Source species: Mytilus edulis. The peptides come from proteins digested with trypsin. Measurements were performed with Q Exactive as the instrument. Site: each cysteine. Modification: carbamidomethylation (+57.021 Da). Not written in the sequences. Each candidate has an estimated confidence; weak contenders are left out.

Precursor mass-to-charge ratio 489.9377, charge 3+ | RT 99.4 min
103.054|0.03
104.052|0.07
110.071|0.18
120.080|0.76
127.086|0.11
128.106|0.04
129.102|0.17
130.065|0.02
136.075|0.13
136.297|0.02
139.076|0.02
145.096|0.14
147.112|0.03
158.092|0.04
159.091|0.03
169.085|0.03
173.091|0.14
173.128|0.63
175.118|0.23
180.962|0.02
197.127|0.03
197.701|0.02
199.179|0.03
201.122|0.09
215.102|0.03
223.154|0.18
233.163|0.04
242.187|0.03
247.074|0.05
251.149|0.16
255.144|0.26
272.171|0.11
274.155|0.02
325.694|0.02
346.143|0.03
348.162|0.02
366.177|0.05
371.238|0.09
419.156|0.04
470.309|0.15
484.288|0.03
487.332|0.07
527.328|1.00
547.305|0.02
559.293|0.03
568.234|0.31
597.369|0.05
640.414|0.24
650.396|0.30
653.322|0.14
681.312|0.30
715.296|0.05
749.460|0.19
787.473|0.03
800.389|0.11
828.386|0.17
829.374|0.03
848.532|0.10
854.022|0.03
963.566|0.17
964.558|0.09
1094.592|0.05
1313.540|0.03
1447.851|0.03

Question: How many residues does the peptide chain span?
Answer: Residue count: 13.

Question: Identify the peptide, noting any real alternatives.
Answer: HIDSDLFIGVVPR
Certainty: secure

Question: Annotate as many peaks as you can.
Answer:
110.071: H immonium
120.080: F immonium
158.092: y1-NH3
175.118: y1
197.127: int. VP
223.154: a2
251.149: b2
255.144: y2-NH3
272.171: y2
348.162: b3-H2O
366.177: b3
371.238: y3
470.309: y4
527.328: y5
568.234: b5
640.414: y6
653.322: a6
681.312: b6
787.473: y7
800.389: a7
828.386: b7

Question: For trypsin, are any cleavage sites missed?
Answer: Missed cleavages: none.

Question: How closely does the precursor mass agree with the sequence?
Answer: The m/z should be 489.9367 in theory, so the error is +2.1 ppm.